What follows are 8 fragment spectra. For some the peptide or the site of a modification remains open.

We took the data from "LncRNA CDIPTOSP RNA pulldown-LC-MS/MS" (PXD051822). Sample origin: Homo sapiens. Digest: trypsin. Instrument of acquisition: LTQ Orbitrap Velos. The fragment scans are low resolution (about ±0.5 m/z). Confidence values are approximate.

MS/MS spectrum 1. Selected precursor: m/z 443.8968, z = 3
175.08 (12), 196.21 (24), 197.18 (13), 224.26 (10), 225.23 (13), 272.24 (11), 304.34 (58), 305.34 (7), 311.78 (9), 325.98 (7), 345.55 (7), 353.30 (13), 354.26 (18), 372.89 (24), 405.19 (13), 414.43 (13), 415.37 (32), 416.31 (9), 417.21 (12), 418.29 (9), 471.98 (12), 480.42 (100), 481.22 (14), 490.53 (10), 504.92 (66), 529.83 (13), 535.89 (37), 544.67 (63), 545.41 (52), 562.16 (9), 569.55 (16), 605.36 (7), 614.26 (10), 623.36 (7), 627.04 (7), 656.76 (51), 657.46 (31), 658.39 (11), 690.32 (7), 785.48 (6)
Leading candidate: TADQLQEQLQR - uncertain, 45%; else DLENLSQIQNR - outside chance, 10%
Ions assigned, assuming the first: 175.08 -> y1; 544.67 -> y4; 569.55 -> b10-H2O²⁺; 657.46 -> b6; 658.39 -> b6 isotope

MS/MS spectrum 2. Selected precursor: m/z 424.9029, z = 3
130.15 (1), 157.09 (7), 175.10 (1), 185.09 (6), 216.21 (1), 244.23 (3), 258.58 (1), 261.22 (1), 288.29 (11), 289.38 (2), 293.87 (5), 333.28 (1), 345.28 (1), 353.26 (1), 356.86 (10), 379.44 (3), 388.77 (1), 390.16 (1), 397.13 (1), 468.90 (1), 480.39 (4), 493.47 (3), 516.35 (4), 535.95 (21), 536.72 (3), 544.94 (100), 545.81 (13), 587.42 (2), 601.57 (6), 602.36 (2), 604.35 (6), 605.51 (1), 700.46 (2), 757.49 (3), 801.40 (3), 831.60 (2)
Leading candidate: ASEAVIWEVLR - probable, 90%
Elemental formula: C58H93N15O17
Residues whose order the peaks leave open: S2-W7, E8-R11
Ions assigned: 157.09 -> y1-H2O; 288.29 -> y2 or b3; 379.44 -> b7²⁺; 516.35 -> y4; 601.57 -> y10²⁺; 757.49 -> b7

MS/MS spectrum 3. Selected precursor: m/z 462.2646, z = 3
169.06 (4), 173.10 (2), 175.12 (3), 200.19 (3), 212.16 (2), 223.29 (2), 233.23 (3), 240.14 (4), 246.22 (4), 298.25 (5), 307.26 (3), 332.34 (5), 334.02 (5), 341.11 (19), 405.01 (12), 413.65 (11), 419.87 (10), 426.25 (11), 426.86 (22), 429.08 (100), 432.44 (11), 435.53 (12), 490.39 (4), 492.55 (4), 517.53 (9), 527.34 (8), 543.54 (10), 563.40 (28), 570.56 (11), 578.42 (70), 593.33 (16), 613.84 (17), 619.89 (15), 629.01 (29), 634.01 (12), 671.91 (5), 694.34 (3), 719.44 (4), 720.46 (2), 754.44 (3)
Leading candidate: no reliable match

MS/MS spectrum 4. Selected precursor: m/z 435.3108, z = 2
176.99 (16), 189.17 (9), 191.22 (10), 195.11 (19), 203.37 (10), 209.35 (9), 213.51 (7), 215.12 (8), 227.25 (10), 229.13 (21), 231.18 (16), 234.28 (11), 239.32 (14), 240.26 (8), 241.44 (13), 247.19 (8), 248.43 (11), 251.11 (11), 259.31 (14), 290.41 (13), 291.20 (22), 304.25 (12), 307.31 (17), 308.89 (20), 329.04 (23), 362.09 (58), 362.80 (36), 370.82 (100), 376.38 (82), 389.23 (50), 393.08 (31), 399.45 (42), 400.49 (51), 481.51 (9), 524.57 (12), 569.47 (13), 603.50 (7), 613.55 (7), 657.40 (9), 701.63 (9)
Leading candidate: unknown

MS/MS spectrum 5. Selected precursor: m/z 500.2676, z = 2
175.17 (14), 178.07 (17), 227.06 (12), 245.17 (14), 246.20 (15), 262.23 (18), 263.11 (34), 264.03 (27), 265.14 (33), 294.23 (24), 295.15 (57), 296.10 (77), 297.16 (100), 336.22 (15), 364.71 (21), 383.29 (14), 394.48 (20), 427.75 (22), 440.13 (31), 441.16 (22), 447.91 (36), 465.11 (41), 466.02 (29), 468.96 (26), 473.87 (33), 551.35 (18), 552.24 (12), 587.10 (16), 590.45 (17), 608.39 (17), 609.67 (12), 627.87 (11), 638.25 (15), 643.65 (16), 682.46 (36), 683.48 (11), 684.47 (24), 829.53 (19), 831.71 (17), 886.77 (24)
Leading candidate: not identified

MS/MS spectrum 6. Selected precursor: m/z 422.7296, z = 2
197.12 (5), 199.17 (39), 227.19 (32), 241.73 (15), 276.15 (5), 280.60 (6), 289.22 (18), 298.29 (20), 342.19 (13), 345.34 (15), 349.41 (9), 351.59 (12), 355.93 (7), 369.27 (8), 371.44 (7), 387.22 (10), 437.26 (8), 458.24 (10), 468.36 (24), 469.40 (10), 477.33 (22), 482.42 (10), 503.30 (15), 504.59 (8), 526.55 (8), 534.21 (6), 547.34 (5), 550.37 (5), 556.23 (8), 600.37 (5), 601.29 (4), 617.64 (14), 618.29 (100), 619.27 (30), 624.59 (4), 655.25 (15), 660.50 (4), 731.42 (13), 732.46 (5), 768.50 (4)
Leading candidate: LLDVDNR - favoured, 75%
Ions assigned: 199.17 -> a2; 227.19 -> b2; 289.22 -> y2; 342.19 -> b3; 387.22 -> y3-NH3; 503.30 -> y4; 556.23 -> b5; 600.37 -> y5-H2O; 618.29 -> y5; 619.27 -> y5 isotope; 731.42 -> y6; 732.46 -> y6 isotope

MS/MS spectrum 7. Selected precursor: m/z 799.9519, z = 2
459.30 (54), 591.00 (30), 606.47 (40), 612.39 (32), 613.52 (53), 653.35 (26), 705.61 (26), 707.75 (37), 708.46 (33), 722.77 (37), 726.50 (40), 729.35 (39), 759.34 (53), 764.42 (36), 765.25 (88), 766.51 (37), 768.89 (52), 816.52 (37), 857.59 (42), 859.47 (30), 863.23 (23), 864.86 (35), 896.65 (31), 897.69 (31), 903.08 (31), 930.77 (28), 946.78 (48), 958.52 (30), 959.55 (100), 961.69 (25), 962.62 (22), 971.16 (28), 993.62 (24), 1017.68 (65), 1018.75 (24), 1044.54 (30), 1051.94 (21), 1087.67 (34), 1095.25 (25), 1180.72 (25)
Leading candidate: AIYAYALQVFPSKK - secure, 99%
Elemental formula: C78H119N17O19
Residues whose order the peaks leave open: I2-A4, P11-K14
Ions assigned: 459.30 -> y4; 591.00 -> y10²⁺; 606.47 -> y5; 653.35 -> b6; 705.61 -> y6; 764.42 -> y13²⁺; 766.51 -> b7; 946.78 -> y8; 993.62 -> b9; 1017.68 -> y9; 1018.75 -> y9 isotope; 1180.72 -> y10

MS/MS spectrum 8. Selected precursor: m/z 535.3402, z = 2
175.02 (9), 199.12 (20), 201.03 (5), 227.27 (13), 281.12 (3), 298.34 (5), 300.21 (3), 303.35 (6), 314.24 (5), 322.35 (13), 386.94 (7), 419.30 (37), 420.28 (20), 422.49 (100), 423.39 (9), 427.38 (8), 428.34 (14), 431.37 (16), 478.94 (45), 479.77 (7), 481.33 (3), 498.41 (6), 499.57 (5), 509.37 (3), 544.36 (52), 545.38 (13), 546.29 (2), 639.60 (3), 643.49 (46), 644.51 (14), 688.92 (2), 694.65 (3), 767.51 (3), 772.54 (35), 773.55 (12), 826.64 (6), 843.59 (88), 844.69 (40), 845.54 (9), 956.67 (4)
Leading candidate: no reliable match